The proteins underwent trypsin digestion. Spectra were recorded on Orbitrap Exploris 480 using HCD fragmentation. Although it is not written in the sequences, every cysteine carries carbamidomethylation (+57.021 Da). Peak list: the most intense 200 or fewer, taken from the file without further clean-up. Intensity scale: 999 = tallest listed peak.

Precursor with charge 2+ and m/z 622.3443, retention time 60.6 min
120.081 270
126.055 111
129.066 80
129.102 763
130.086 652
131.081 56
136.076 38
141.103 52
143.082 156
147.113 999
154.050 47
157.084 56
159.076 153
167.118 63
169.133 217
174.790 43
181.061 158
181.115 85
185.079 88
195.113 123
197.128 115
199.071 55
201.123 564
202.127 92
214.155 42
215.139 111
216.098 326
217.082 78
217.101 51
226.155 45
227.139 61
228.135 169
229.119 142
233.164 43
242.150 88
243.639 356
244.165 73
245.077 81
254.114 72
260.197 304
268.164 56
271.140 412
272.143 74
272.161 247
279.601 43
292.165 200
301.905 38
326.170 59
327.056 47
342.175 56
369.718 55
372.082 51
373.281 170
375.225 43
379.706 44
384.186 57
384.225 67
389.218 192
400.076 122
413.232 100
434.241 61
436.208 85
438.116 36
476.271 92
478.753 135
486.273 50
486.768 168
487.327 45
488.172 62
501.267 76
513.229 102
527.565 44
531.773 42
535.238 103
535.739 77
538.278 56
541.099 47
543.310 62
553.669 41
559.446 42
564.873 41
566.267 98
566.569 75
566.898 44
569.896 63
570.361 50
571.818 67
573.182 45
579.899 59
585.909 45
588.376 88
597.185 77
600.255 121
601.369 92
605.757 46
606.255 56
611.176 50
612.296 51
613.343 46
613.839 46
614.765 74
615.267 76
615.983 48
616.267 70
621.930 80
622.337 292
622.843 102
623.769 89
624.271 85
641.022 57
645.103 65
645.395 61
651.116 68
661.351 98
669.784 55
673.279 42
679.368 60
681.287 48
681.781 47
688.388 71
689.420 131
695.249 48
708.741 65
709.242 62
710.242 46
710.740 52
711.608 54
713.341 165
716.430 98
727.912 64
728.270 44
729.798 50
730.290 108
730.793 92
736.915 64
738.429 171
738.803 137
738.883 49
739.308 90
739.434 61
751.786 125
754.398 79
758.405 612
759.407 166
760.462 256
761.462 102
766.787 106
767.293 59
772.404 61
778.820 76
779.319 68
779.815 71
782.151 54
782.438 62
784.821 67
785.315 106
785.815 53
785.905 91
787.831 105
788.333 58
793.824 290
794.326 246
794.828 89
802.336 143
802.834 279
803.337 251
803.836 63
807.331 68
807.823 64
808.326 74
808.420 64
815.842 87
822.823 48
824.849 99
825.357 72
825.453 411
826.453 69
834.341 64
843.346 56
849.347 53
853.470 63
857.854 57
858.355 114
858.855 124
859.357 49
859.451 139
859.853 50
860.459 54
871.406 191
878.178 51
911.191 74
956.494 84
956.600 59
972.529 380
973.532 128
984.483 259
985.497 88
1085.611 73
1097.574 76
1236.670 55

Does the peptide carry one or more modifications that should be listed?
Modifications to report: none.

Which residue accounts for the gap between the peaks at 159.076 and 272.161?
Between the peaks lies a gap of 113.085, matching leucine or isoleucine (L/I), for which the residue mass is 113.084.

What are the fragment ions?
y1+ (147.113), y2+ (260.197), y3+ (373.281), y4+ (487.327), y5+ (601.369), y6+ (738.429), y6++ (369.718), y7+ (825.453), y7++ (413.232), y8+ (972.529), y8++ (486.768), y9+ (1085.611), y9++ (543.310), y10++ (571.818), b2+ (159.076), b3+ (272.161), b8+ (871.406), b8++ (436.208), b9+ (984.483), b10+ (1097.574), y1-H2O+ (129.102), y1-NH3+ (130.086), a2+ (131.081), a3+ (244.165), a9+ (956.494), p-H2O++ (613.343), internal-NNL (342.175), imm F (120.081), p-H2O++ isotope (613.839), y7+ isotope (826.453), y8+ isotope (973.532)

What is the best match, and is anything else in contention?
TGLFSHNNLIK
P(correct): 99%

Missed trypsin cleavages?
The peptide contains none.